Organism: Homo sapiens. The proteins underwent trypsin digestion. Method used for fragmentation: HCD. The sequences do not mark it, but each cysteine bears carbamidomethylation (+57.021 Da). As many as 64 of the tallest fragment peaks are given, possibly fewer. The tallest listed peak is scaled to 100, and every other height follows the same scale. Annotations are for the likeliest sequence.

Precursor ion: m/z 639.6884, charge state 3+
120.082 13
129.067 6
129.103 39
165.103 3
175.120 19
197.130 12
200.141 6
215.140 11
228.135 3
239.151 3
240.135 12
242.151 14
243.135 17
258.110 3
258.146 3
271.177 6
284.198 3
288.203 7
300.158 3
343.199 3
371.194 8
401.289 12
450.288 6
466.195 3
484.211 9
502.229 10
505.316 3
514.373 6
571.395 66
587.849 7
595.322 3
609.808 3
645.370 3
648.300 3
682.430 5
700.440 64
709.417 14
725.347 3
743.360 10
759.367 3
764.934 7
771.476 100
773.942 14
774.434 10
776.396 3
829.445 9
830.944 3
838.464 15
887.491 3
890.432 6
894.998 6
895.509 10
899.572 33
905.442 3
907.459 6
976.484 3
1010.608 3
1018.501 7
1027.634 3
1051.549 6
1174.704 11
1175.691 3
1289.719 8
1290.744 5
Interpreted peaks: 175.120 = y(1); 288.203 = y(2); 401.289 = y(3); 514.373 = y(4); 571.395 = y(5); 700.440 = y(6); 771.476 = y(7); 899.572 = y(8); 450.288 = y(8)++; 1027.634 = y(9); 1174.704 = y(10); 587.849 = y(10)++; 1289.719 = y(11); 645.370 = y(11)++; 709.417 = y(12)++; 773.942 = y(13)++; 838.464 = y(14)++; 894.998 = y(15)++; 129.067 = b(2); 242.151 = b(3); 371.194 = b(4); 743.360 = b(7); 890.432 = b(8); 1018.501 = b(9); 271.177 = y(2)-NH3; 682.430 = y(6)-H2O; 1010.608 = y(9)-NH3; 505.316 = y(9)-H2O++; 764.934 = y(13)-H2O++; 829.445 = y(14)-H2O++; 725.347 = b(7)-H2O; 343.199 = a(4); 200.141 = int KA; 215.140 = int LE-CO; 240.135 = int EK-H2O; 243.135 = int LE; 258.110 = int AEG; 258.146 = int EK; 284.198 = int GLL; 300.158 = int EGL; 120.082 = imm F
First choice: GALEEKDFQKAEGLLLR (99%)
Formula: C85H141N23O27
Mass error: +3.5 ppm
Bonds covered: 15 of 16
Protein match: Intraflagellar transport protein 172 homolog (IFT172, Q9UG01)
Location: 1209-1225
Organism: Homo sapiens
Neutral mass: 1916.043 Da
Stretches of unproven order: G1-A2